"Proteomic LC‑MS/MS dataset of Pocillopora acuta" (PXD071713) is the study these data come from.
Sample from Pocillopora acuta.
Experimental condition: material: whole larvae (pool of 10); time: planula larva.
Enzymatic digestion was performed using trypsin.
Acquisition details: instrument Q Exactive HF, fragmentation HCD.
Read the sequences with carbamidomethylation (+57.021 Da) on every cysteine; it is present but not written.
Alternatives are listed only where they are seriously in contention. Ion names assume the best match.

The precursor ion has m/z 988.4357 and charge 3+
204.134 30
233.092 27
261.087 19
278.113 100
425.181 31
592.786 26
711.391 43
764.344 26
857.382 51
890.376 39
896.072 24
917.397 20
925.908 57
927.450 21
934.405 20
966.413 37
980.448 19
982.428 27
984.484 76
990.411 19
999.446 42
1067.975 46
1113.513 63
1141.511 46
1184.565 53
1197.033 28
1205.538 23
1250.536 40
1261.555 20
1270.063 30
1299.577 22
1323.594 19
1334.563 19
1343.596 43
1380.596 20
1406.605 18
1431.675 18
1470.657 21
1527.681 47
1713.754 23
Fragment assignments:
204.13  y(2)
711.39  y(6)
984.48  y(9)
1184.57  y(11)
592.79  y(11)++
1470.66  y(14)
1527.68  y(15)
764.34  y(15)++
1713.75  y(16)
857.38  y(16)++
925.91  y(17)++
999.45  y(18)++
1067.98  y(19)++
1141.51  y(20)++
1205.54  y(21)++
1270.06  y(22)++
1343.60  y(23)++
896.07  y(23)+++
278.11  b(2)
425.18  b(3)
966.41  b(7)
1250.54  b(9)
890.38  b(14)++
990.41  b(16)++
1380.60  b(23)++
917.40  y(17)-NH3++
1197.03  y(21)-NH3++
1261.56  y(22)-NH3++
261.09  b(2)-NH3
982.43  prec-H2O+++
Likeliest peptide: YNFEQFHFHWGGNDAEGSEHRVDGK, probability 0.99
Intensity explained: 82% | Backbone bonds with an ion: 14 of 24 | Residues whose order the peaks leave open: Y1-N2, G12-D14, A15-E16, G17-E19, H20-D23, G24-K25